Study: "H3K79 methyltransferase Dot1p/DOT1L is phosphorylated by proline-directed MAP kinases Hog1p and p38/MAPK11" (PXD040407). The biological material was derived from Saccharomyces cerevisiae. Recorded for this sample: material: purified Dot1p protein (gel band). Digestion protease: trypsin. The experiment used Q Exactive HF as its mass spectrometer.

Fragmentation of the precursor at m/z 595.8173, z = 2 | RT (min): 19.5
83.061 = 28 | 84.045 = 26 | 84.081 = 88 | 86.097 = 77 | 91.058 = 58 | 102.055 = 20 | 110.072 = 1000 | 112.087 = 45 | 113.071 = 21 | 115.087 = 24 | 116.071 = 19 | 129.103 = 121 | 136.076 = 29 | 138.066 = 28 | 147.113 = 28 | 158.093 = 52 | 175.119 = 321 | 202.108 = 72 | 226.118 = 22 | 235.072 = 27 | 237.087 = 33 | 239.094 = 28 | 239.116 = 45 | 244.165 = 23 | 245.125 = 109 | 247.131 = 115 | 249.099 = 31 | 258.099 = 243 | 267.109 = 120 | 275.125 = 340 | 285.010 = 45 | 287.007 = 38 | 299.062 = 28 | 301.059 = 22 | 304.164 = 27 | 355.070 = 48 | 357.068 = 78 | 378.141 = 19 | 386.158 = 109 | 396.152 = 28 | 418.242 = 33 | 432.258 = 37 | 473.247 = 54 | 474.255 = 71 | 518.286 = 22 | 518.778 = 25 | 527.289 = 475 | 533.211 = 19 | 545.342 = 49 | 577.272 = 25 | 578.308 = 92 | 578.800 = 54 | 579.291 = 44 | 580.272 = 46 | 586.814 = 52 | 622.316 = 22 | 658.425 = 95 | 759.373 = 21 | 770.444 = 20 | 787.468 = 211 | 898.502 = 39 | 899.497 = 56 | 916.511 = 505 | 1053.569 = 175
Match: HHEELLKER (high)
Elemental formula: C51H83N17O16
Monoisotopic mass: 1189.6204 Da
Precursor mass error: -0.3 ppm
Bonds covered: 8 of 8
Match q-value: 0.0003
Protein match: Serine/threonine-protein kinase HRK1 (HRK1, Q08732)
Taxon: Saccharomyces cerevisiae
Observed mass: 1189.620 Da
Residues whose order the peaks leave open: none
Fragment ions:
83.061 = 28 <unassigned> | 84.045 = 26 <immonium E-H2O> | 84.081 = 88 <immonium K-NH3> | 86.097 = 77 <immonium L/I> | 91.058 = 58 <unassigned> | 102.055 = 20 <immonium E> | 110.072 = 1000 <immonium H> | 112.087 = 45 <immonium R-NH3> | 113.071 = 21 <unassigned> | 115.087 = 24 <unassigned> | 116.071 = 19 <unassigned> | 129.103 = 121 <unassigned> | 136.076 = 29 <unassigned> | 138.066 = 28 <unassigned> | 147.113 = 28 <unassigned> | 158.093 = 52 <y(1)-NH3> | 175.119 = 321 <y(1)> | 202.108 = 72 <unassigned> | 226.118 = 22 <unassigned> | 235.072 = 27 <unassigned> | 237.087 = 33 <unassigned> | 239.094 = 28 <unassigned> | 239.116 = 45 <unassigned> | 244.165 = 23 <unassigned> | 245.125 = 109 <unassigned> | 247.131 = 115 <a(2)> | 249.099 = 31 <unassigned> | 258.099 = 243 <unassigned> | 267.109 = 120 <b(4)++> | 275.125 = 340 <b(2)> | 285.010 = 45 <unassigned> | 287.007 = 38 <unassigned> | 299.062 = 28 <unassigned> | 301.059 = 22 <unassigned> | 304.164 = 27 <y(2)> | 355.070 = 48 <unassigned> | 357.068 = 78 <unassigned> | 378.141 = 19 <internal-HEE-H2O> | 386.158 = 109 <b(3)-H2O> | 396.152 = 28 <internal-HEE> | 418.242 = 33 <unassigned> | 432.258 = 37 <y(3)> | 473.247 = 54 <unassigned> | 474.255 = 71 <unassigned> | 518.286 = 22 <y(8)-H2O++> | 518.778 = 25 <y(8)-NH3++> | 527.289 = 475 <y(8)++> | 533.211 = 19 <b(4)> | 545.342 = 49 <y(4)> | 577.272 = 25 <unassigned> | 578.308 = 92 <unassigned> | 578.800 = 54 <unassigned> | 579.291 = 44 <unassigned> | 580.272 = 46 <unassigned> | 586.814 = 52 <prec-H2O++> | 622.316 = 22 <unassigned> | 658.425 = 95 <y(5)> | 759.373 = 21 <b(6)> | 770.444 = 20 <y(6)-NH3> | 787.468 = 211 <y(6)> | 898.502 = 39 <y(7)-H2O> | 899.497 = 56 <unassigned> | 916.511 = 505 <y(7)> | 1053.569 = 175 <y(8)>